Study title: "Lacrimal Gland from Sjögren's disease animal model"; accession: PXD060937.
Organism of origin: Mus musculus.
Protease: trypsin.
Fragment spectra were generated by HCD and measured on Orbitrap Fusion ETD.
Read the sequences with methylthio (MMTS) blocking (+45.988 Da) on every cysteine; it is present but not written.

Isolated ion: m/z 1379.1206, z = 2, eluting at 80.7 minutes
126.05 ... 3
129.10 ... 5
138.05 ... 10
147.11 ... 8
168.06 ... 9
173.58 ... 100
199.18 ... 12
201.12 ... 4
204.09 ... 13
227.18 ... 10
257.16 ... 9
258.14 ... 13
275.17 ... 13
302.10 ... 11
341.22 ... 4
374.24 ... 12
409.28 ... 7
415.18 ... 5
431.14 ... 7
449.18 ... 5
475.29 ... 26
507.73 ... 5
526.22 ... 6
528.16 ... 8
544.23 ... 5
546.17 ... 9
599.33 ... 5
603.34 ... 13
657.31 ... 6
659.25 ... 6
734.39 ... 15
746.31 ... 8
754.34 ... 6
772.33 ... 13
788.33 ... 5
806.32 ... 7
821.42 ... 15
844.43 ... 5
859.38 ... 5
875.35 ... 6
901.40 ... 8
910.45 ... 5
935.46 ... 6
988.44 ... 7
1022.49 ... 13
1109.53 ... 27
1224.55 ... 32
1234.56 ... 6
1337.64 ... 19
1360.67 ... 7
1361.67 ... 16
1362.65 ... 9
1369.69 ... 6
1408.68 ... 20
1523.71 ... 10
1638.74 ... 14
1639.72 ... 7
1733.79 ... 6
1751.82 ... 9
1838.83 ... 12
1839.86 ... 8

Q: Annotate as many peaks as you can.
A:
mz,ion
147.11,y1
275.17,y2
374.24,y3
475.29,y4
603.34,y5
734.39,y6
821.42,y7
935.46,y8
1022.49,y9
1109.53,y10
1224.55,y11
1337.64,y12
1408.68,y13
1523.71,y14
1638.74,y15
1751.82,y16
1838.83,y17
227.18,b2
657.31,b6
772.33,b7
1234.56,b11
129.10,y1-18
257.16,y2-18
258.14,y2-17
1733.79,y16-18
754.34,b7-18
901.40,b8-18
988.44,b9-18
199.18,a2
201.12,int SL
302.10,int EDG
415.18,int LEDG
431.14,int EDGE

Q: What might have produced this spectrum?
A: {"LLEDGEDFSLN(+0.98)DALDSSNSMQTVQK": "confident"}

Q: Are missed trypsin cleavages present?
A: No site was missed.